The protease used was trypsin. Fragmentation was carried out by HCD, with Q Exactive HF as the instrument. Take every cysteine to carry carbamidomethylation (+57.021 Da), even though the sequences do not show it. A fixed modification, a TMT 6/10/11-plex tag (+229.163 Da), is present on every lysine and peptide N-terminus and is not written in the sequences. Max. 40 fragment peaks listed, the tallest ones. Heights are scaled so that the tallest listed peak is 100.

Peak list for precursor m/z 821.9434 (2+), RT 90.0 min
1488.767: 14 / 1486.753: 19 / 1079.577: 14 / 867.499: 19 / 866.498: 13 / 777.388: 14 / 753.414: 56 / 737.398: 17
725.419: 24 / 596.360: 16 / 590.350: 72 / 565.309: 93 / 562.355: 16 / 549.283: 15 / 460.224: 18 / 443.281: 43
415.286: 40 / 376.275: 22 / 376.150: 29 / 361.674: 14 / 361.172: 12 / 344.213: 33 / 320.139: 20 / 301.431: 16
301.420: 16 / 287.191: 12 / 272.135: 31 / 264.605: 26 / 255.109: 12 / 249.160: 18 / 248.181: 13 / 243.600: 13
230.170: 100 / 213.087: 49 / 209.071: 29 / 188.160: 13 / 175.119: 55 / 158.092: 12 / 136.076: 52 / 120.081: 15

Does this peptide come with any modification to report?
None.

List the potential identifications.
1. GGVFYIPDYLNR 99%

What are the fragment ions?
| m/z | ion |
|---|---|
| 230.170 | cleaved tag |
| 565.309 | y4 |
| 590.350 | b4 |
| 753.414 | b5 |
| 175.119 | y1 |
| 136.076 | imm. Y |
| 213.087 | int PD |
| 443.281 | b3 |
| 415.286 | a3 |
| 344.213 | b2 |
| 272.135 | y2-NH3 |
| 376.150 | int PDY |
| 725.419 | a5 |
| 562.355 | a4 |
| 120.081 | imm. F |
| 777.388 | y6 |
| 866.498 | b6 |
| 158.092 | y1-NH3 |
| 287.191 | b1 |

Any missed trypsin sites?
None were missed.